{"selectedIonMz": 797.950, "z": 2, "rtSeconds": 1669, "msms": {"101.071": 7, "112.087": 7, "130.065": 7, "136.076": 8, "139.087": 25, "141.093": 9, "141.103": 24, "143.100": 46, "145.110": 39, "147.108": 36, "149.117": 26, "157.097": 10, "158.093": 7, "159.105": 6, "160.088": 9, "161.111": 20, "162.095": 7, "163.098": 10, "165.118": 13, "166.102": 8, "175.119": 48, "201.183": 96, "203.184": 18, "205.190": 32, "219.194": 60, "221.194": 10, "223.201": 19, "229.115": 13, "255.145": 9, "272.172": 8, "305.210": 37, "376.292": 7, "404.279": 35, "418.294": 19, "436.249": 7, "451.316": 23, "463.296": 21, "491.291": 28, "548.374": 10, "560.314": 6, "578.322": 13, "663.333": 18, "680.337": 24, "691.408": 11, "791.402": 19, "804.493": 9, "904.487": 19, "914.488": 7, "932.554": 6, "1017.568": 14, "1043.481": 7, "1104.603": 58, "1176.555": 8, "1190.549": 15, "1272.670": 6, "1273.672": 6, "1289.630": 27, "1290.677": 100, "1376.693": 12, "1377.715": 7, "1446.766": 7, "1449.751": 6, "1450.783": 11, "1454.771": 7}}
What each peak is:
mz,ion
175.119,y1
791.402,y7
904.487,y8
1017.568,y9
1104.603,y10
491.291,b1
578.322,b2
691.408,b3
804.493,b4
932.554,b5
158.093,y1-NH3
560.314,b2-H2O
463.296,a1
101.071,imm(Q)
112.087,imm(R-NH3)
Plausible peptides:
- [+304.2054]-WSLLQGQTTTR [90%]
PTMs: an iTRAQ 8-plex tag on the N-terminus; Formula: C63[13C]7H115N20[15N]O21; Matched intensity: 22%; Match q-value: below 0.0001

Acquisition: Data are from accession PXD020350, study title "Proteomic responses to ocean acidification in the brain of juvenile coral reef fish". Taxonomy: Acanthochromis polyacanthus. The sample: material: whole brain; time: juvenile, 5 weeks old; extract: protein, tryptic peptides, SCX fractionated; mixed channels: control and elevated CO2 (short-term, long-term, inter-generational) for sensitive and tolerant parental phenotypes. The protease used was trypsin. For these measurements the instrument was Q Exactive HF.